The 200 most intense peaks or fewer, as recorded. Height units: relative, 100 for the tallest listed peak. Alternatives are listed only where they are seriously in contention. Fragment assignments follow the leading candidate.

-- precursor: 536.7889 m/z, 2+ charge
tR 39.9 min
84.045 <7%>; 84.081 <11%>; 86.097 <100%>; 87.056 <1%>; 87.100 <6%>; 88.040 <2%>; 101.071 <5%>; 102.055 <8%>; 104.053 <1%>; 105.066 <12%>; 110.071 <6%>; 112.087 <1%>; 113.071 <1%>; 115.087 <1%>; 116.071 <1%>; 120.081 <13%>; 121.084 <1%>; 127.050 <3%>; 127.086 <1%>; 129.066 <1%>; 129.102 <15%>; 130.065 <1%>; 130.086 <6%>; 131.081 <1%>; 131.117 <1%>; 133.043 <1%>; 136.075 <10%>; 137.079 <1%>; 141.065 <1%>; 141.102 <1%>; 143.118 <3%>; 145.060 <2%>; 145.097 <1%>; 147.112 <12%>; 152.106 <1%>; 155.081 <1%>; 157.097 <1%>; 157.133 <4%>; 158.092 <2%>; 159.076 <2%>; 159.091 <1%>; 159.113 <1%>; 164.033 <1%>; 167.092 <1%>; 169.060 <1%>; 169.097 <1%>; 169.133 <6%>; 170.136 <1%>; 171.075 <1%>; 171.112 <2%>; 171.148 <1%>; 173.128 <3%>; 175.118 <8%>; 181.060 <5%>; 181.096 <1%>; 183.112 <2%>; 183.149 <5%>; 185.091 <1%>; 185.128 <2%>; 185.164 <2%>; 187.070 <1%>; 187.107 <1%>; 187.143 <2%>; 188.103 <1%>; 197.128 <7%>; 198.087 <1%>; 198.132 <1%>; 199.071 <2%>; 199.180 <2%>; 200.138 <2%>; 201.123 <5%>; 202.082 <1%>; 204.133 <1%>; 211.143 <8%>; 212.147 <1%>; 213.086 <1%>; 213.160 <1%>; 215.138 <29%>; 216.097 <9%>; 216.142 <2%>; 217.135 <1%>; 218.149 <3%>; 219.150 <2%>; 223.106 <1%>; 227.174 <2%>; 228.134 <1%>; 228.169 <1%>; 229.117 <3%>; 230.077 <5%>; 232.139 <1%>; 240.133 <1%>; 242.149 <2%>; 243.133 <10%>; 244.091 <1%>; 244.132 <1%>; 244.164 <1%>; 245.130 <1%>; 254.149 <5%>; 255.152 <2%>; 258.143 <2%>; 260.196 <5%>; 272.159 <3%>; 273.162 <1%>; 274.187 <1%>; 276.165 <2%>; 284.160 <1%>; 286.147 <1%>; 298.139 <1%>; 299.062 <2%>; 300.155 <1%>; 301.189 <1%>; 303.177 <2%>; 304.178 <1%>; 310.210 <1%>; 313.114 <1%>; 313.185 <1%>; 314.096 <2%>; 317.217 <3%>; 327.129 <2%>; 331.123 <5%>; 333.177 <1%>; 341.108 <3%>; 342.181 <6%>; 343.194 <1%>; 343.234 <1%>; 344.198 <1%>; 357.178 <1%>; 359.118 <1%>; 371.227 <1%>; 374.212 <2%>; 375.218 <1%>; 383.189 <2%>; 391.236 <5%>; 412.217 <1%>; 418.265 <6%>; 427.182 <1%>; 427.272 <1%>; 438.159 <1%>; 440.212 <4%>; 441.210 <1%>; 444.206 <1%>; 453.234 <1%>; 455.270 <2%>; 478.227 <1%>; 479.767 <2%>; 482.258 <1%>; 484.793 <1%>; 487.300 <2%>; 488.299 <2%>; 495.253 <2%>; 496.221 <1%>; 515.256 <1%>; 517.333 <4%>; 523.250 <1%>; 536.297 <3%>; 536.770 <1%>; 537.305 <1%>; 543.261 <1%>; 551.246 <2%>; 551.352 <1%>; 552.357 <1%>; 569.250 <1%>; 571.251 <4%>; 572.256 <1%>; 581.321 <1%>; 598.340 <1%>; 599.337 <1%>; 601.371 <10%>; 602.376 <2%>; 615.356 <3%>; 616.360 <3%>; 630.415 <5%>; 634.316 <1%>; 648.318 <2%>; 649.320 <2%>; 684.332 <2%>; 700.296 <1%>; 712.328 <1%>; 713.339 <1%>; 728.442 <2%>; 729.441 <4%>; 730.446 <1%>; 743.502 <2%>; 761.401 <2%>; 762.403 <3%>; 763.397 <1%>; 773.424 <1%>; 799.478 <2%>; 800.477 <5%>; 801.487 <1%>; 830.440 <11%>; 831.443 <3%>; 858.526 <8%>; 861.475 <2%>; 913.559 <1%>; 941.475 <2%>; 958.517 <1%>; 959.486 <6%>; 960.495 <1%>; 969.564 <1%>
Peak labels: 84.05 is Imm-E-H2O; 84.08 is Imm-K-NH3; 86.10 is Imm-L/I; 87.10 is Imm-L/I isotope; 102.06 is Imm-E; 104.05 is Imm-M; 129.10 is y1-H2O; 130.09 is y1-NH3; 147.11 is y1; 159.08 is int(EG-CO); 169.06 is int(EG-H2O); 183.15 is int(PL-CO); 187.07 is int(EG); 202.08 is int(GD(cam)-CO); 211.14 is int(PL); 212.15 is int(PL) isotope; 215.14 is a2; 216.14 is a2 isotope; 217.14 is int(LM-CO); 230.08 is int(GD(cam)); 243.13 is b2; 245.13 is int(LM); 260.20 is y2; 272.16 is a3; 273.16 is a3 isotope; 300.16 is b3; 301.19 is y5++; 327.13 is int(GD(cam)P); 341.11 is int(EGD(cam)-H2O); 342.18 is int(PLM); 359.12 is int(EGD(cam)); 374.21 is y3-NH3; 383.19 is int(D(cam)PL); 391.24 is y3; 440.21 is int(GD(cam)PL); 455.27 is int(PLMI); 551.25 is b5-H2O; 569.25 is b5; 601.37 is y5; 602.38 is y5 isotope; 773.42 is y6; 830.44 is y7; 831.44 is y7 isotope; 941.48 is y8-H2O; 959.49 is y8; 960.50 is y8 isotope
Interpretation: LEGD(cam)PLMIK (high, 90%)
Modifications: carbamidomethylation on D4
Elemental formula: C47H81N11O15S
Theoretical neutral mass: 1071.5634 Da
Mass error: -0.2 ppm
Intensity explained: 49%
Backbone bonds with an ion: 8 of 8
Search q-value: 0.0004
Species: Phaeodactylum tricornutum

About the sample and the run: The sample originates from Phaeodactylum tricornutum. Experimental condition: material: cells. Proteins were subjected to digestion with trypsin. The instrument in this experiment was Q Exactive Plus.